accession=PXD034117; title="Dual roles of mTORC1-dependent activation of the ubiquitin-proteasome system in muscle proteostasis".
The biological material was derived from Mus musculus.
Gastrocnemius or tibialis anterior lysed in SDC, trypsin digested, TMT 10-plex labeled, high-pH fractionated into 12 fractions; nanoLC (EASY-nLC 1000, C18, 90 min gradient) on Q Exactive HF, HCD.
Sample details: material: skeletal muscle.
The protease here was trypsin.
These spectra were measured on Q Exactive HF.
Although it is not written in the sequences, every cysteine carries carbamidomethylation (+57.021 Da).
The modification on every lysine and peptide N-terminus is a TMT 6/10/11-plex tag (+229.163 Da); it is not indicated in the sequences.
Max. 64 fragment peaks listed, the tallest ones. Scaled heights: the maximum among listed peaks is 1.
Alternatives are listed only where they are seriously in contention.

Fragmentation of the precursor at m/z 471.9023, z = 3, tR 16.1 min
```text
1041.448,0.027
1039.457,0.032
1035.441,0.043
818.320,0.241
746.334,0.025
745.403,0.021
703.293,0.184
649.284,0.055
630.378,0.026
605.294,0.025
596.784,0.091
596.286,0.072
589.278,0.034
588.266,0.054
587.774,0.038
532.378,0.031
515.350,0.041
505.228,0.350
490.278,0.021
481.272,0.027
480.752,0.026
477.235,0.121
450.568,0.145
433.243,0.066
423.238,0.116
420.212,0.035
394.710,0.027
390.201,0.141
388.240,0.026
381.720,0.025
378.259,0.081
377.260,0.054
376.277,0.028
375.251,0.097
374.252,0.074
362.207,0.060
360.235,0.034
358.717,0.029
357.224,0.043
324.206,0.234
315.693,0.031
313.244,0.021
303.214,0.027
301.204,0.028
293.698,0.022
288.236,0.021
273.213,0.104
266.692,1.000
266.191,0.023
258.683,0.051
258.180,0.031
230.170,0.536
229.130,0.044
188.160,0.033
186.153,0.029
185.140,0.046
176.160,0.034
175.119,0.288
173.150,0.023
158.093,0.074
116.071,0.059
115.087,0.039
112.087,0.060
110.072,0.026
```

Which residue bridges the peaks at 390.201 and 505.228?
Delta = 115.027; match: aspartate (D) (residue mass 115.027).

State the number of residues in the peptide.
Number of residues: 7.

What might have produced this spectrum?
CDM[Oxidation]DDKR
ID confidence: 0.99

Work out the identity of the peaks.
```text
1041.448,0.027 n/a
1039.457,0.032 n/a
1035.441,0.043 n/a
818.320,0.241 b5-CH4SO
746.334,0.025 n/a
745.403,0.021 y4-NH3
703.293,0.184 b4-CH4SO
649.284,0.055 n/a
630.378,0.026 y3-NH3
605.294,0.025 n/a
596.784,0.091 n/a
596.286,0.072 n/a
589.278,0.034 n/a
588.266,0.054 b3-CH4SO
587.774,0.038 n/a
532.378,0.031 y2
515.350,0.041 y2-NH3
505.228,0.350 b2
490.278,0.021 n/a
481.272,0.027 n/a
480.752,0.026 n/a
477.235,0.121 a2
450.568,0.145 p-CH4SO 3+
433.243,0.066 n/a
423.238,0.116 n/a
420.212,0.035 n/a
394.710,0.027 n/a
390.201,0.141 b1
388.240,0.026 n/a
381.720,0.025 y4 2+
378.259,0.081 n/a
377.260,0.054 n/a
376.277,0.028 n/a
375.251,0.097 n/a
374.252,0.074 n/a
362.207,0.060 a1
360.235,0.034 n/a
358.717,0.029 n/a
357.224,0.043 n/a
324.206,0.234 y3 2+
315.693,0.031 y3-NH3 2+
313.244,0.021 n/a
303.214,0.027 n/a
301.204,0.028 n/a
293.698,0.022 n/a
288.236,0.021 n/a
273.213,0.104 n/a
266.692,1.000 y2 2+
266.191,0.023 n/a
258.683,0.051 n/a
258.180,0.031 y2-NH3 2+
230.170,0.536 intact tag
229.130,0.044 n/a
188.160,0.033 n/a
186.153,0.029 n/a
185.140,0.046 n/a
176.160,0.034 n/a
175.119,0.288 y1
173.150,0.023 n/a
158.093,0.074 y1-NH3
116.071,0.059 n/a
115.087,0.039 n/a
112.087,0.060 R-NH3 immonium
110.072,0.026 n/a
```

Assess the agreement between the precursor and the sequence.
The computed m/z is 471.9004; the error is therefore +4.0 ppm.

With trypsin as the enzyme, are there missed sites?
No cut occurred after K6, so the count is 1.

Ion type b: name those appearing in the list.
b1 and b2.

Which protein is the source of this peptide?
Ras-related protein Rab-10 (Rab10, P61027), residues 124 to 130.